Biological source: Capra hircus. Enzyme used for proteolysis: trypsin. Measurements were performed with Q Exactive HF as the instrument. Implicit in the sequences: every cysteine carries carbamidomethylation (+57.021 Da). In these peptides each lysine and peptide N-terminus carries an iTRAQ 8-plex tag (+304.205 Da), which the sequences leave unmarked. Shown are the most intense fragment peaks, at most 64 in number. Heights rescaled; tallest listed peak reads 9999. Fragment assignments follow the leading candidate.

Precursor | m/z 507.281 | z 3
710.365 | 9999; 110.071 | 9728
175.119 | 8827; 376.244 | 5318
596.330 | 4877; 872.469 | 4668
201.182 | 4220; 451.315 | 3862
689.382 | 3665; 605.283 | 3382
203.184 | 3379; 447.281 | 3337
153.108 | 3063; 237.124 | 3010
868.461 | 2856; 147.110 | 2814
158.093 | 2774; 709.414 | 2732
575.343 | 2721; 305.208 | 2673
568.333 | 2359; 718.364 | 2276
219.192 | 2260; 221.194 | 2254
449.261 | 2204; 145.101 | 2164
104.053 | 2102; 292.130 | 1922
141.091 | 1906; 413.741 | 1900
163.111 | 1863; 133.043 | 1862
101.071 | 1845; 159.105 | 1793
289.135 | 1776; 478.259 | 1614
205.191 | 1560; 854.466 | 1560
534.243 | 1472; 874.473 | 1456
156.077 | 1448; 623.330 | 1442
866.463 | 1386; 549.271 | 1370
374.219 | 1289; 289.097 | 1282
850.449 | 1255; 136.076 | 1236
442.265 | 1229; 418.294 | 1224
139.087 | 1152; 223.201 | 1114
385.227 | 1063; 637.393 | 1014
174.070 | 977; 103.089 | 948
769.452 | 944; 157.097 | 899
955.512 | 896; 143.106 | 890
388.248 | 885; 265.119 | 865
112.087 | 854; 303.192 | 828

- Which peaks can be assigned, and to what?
  175.119 y1 | 374.219 y4 | 534.243 y5 | 605.283 y6 | 718.364 y7 | 376.244 b1 | 447.281 b2 | 575.343 b3 | 689.382 b4 | 158.093 y1-NH3 | 289.097 int ACG | 101.071 imm(Q) | 112.087 imm(R-NH3) | 133.043 imm(C(cam))

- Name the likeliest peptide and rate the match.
  AAQNLLACGAAR
Reliability: 99%
Next best: none close